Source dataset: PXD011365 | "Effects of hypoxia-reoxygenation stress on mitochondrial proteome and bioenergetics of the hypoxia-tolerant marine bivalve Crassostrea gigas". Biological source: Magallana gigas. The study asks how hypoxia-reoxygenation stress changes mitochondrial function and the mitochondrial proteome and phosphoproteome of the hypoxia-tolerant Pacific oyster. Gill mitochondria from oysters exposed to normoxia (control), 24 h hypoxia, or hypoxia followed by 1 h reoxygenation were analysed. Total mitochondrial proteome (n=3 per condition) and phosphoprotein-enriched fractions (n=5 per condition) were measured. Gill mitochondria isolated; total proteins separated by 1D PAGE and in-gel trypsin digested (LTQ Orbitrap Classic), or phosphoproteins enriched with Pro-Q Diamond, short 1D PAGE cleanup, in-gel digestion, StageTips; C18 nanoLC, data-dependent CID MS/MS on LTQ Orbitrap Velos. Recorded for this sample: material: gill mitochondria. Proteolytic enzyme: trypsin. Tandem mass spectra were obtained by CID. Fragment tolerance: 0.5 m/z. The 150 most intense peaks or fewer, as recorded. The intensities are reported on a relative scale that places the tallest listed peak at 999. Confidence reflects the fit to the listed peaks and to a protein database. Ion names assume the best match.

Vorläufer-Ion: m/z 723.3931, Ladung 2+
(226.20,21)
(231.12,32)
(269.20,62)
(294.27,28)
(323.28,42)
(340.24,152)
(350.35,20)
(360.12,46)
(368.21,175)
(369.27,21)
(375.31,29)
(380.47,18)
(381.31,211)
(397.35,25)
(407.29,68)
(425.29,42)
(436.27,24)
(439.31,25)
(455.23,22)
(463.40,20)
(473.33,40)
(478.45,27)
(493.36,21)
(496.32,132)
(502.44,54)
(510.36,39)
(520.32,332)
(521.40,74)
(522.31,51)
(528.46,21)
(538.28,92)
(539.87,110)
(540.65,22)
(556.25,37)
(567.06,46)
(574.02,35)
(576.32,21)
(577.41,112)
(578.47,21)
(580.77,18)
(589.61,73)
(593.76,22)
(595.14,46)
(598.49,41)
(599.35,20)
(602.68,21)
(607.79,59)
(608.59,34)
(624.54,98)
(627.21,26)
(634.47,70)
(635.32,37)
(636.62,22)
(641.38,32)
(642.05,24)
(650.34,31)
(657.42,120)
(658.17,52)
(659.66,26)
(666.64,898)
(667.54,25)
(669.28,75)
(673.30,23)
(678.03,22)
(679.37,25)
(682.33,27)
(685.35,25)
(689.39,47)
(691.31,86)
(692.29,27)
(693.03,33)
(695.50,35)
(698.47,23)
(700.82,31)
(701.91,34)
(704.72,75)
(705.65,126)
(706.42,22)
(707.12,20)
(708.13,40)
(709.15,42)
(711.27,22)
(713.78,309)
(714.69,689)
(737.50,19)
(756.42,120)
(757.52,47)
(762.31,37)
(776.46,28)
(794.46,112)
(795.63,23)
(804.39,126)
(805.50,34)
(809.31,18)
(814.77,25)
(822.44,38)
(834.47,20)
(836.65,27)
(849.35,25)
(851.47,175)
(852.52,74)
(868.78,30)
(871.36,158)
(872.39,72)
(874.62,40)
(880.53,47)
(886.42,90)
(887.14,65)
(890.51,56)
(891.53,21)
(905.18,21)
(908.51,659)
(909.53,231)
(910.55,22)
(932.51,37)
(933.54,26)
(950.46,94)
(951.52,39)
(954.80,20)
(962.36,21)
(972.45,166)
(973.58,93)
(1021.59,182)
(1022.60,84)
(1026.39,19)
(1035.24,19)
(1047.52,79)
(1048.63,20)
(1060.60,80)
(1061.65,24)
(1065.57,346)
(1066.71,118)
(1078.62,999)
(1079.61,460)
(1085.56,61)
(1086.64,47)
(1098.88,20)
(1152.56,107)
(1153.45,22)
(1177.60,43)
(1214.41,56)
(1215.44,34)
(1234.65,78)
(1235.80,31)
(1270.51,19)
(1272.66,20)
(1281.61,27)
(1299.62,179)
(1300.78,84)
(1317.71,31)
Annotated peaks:
| m/z | ion |
|---|---|
| 294.27 | y2 |
| 381.31 | y3 |
| 496.32 | y4 |
| 624.54 | y5 |
| 737.50 | y6 |
| 794.46 | y7 |
| 851.47 | y8 |
| 908.51 | y9 |
| 1021.59 | y10 |
| 1078.62 | y11 |
| 539.87 | y11 2+ |
| 1177.60 | y12 |
| 1234.65 | y13 |
| 666.64 | y14 2+ |
| 269.20 | b4 |
| 368.21 | b5 |
| 425.29 | b6 |
| 538.28 | b7 |
| 822.44 | b11 |
| 950.46 | b12 |
| 1065.57 | b13 |
| 1152.56 | b14 |
| 1299.62 | b15 |
| 776.46 | y7-H2O |
| 834.47 | y8-NH3 |
| 890.51 | y9-H2O |
| 1060.60 | y11-H2O |
| 657.42 | y14-H2O 2+ |
| 407.29 | b6-H2O |
| 520.32 | b7-H2O |
| 577.41 | b8-H2O |
| 691.31 | b10-H2O |
| 804.39 | b11-H2O |
| 932.51 | b12-H2O |
| 340.24 | a5 |
| 510.36 | a7 |
| 714.69 | p-H2O 2+ |
| 369.27 | b5 13C |
| 521.40 | b7-H2O 13C |
| 578.47 | b8-H2O 13C |
| 692.29 | b10-H2O 13C |
| 795.63 | y7 13C |
| 805.50 | b11-H2O 13C |
| 852.52 | y8 13C |
| 909.53 | y9 13C |
| 951.52 | b12 13C |
| 1022.60 | y10 13C |
| 1066.71 | b13 13C |
| 1079.61 | y11 13C |
| 1153.45 | b14 13C |
| 1235.80 | y13 13C |
| 1300.78 | b15 13C |
Best candidate: GGPGVGLGGGLKDSFK
Confidence: 99%
Elemental formula: C64H104N18O20; Theoretical neutral mass: 1444.7674 Da; Precursor error: +2.9 ppm; Share of listed intensity explained: 67%; Cleavages seen: 14 of 15; Order not fixed by the main ion series: none